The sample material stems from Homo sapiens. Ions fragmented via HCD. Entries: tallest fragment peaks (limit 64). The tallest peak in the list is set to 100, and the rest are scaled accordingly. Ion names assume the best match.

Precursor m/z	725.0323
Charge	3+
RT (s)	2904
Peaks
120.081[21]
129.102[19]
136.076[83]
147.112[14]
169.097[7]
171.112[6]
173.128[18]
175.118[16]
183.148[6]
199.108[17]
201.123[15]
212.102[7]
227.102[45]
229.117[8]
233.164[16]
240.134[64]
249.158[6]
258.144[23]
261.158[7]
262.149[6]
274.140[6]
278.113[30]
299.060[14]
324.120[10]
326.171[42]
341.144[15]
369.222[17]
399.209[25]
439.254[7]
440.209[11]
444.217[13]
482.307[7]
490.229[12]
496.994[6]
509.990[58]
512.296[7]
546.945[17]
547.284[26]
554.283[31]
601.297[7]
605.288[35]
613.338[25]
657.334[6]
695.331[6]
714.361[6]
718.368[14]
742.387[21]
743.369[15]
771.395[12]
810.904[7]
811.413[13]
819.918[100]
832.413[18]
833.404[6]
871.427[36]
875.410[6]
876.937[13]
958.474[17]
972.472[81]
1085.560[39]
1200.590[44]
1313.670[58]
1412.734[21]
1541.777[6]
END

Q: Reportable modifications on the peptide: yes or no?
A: No, nothing to report.

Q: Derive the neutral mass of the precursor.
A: 2172.075 Da, obtained as 3 × (m/z − 1.00728).

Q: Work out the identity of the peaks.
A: 175.118 is y1+ +R | 262.149 is y2+ +S | 399.209 is y3+ +H | 512.296 is y4+ +L | 613.338 is y5+ +T | 742.387 is y6+ +E | 871.427 is y7+ +E | 972.472 is y8+ +T | 1085.560 is y9+ +I | 1200.590 is y10+ +D | 1313.670 is y11+ +L | 657.334 is y11++ | 1412.734 is y12+ +V | 1541.777 is y13+ +E | 771.395 is y13++ | 819.918 is y14++ +P | 876.937 is y15++ +N | 958.474 is y16++ +Y | 258.144 is b3+ +GSI | 810.904 is y14-H2O++ | 811.413 is y14-NH3++ | 240.134 is b3-H2O+ | 173.128 is int. SI-CO | 199.108 is int. PE-CO | 201.123 is int. SI | 212.102 is int. NP | 227.102 is int. PE | 229.117 is int. EV | 278.113 is int. YN | 326.171 is int. PEV | 341.144 is int. NPE | 439.254 is int. PEVL | 554.283 is int. PEVLD | 136.076 is imm. Y

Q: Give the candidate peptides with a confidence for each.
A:
#1 GSIYNPEVLDITEETLHSR | 99%

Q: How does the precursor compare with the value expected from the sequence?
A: Referenced to the computed m/z of 725.0306, the error is +2.4 ppm.